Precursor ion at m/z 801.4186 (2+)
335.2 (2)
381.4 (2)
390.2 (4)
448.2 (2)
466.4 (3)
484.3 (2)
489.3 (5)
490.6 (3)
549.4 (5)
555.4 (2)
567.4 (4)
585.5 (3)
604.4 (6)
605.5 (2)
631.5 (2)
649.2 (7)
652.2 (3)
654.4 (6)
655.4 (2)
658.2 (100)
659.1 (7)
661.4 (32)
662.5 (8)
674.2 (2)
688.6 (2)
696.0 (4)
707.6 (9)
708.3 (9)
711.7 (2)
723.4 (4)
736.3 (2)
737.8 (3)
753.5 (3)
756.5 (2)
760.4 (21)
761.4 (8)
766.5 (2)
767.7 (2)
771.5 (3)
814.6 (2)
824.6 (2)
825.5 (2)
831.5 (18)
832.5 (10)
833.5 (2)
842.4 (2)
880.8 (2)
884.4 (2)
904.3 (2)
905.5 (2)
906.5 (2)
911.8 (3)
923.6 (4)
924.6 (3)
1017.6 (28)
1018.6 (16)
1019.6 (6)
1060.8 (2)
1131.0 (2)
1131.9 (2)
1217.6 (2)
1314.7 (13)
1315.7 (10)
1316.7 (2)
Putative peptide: TSVPSIWAVGDVTNR
Posterior probability: 0.99
Lower-ranked matches: n/a
Modified residues: none | Molecular formula: C70H112N20O23 | Theoretical neutral mass: 1600.8209 Da | Matched intensity: 73% | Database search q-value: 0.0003 | Observed mass: 1600.823 Da | Order taken from the database: T1-S2, S5-I6, T13-R15
Identified fragments:
y3	390.2
y4	489.3
y5	604.4
y6	661.4
y7	760.4
y8	831.5
y9	1017.6
y11	1217.6
y12	1314.7
y12(2+)	658.2
y13(2+)	707.6
b6	585.5
b7	771.5
b8	842.4
b6-18	567.4
b7-18	753.5
b8-18	824.6
b9-18	923.6
y5+i	605.5
y6+i	662.5
y7+i	761.4
y8+i	832.5
b9-18+i	924.6
y9+i	1018.6
y12+i	1315.7

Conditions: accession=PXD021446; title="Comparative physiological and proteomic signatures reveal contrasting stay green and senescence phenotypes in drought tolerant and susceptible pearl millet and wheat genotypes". The study's record names Triticum aestivum and [Pennisetum] glaucum subsp. monodii. The sample: extract: total protein, SDS-PAGE pre-fractionated, in-gel tryptic digest. The protein sample was treated with trypsin for digestion. Spectra were acquired by CID fragmentation; the instrument was LTQ Orbitrap Elite. Fragment tolerance: 0.5 m/z.